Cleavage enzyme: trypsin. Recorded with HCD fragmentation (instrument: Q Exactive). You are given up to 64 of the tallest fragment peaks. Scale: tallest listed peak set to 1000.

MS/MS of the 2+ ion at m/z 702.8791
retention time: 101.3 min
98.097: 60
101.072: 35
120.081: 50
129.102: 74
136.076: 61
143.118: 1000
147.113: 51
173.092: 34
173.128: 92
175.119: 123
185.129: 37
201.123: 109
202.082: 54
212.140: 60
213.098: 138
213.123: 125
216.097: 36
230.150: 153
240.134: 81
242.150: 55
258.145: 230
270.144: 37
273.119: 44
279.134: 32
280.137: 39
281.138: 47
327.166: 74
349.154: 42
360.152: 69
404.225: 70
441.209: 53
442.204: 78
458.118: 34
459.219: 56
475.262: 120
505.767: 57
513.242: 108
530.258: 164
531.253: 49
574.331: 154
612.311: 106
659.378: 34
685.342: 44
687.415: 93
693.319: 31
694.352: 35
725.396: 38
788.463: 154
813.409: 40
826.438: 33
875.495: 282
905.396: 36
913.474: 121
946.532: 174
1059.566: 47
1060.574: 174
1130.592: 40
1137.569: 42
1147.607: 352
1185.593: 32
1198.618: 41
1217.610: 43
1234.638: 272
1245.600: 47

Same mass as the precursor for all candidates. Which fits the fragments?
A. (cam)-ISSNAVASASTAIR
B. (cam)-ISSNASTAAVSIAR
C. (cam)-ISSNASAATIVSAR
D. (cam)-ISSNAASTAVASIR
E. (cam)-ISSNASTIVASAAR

Result: E, (cam)-ISSNASTIVASAAR.

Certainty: probable, 85%
Peak labels:
  143.12 a1
  175.12 y1
  202.08 internal SN
  230.15 a2
  240.13 b2-18
  258.15 b2
  273.12 internal SNA
  327.17 b3-18
  360.15 internal SSNA
  404.23 y4
  441.21 b4-18
  459.22 b4
  475.26 y5
  530.26 b5
  574.33 y6
  687.42 y7
  788.46 y8
  813.41 b8-18
  875.50 y9
  946.53 y10
  1060.57 y11
  1147.61 y12
  1217.61 y13-17
  1234.64 y13